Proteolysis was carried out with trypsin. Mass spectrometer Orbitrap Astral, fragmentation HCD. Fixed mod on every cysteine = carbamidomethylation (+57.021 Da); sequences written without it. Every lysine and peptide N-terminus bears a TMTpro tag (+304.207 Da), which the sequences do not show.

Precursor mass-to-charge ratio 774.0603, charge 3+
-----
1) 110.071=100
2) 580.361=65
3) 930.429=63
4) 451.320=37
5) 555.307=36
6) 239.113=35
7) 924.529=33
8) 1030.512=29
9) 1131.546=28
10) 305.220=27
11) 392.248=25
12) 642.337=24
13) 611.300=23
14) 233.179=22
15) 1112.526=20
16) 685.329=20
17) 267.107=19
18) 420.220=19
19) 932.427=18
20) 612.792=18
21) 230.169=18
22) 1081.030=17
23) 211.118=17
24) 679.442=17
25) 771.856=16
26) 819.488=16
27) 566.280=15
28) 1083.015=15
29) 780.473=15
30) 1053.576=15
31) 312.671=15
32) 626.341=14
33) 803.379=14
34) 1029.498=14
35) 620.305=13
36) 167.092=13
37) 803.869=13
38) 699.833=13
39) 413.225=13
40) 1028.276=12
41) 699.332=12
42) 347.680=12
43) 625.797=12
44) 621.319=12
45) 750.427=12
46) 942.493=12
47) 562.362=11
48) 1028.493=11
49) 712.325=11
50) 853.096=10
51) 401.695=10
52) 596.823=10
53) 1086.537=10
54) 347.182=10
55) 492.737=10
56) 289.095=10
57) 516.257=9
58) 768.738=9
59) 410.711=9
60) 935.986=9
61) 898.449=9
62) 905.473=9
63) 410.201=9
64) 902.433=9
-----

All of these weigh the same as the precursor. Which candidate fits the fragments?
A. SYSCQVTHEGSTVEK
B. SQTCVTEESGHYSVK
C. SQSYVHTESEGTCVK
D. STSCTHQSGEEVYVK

Choice A (SYSCQVTHEGSTVEK). b and y ions matched: 10 for A, 2 for B, 2 for C and 3 for D.

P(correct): 0.99
Peak assignments:
| m/z | ion |
|---|---|
| 451.320 | y1 |
| 580.361 | y2 |
| 780.473 | y4 |
| 924.529 | y6 |
| 1053.576 | y7 |
| 392.248 | b1 |
| 555.307 | b2 |
| 642.337 | b3 |
| 930.429 | b5 |
| 1029.498 | b6 |
| 1112.526 | b7-H2O |
| 625.797 | b8-NH3++ |
| 902.433 | a5 |
| 211.118 | TH-CO internal |
| 239.113 | TH internal |
| 267.107 | HE internal |
| 289.095 | CQ internal |
| 110.071 | imm H |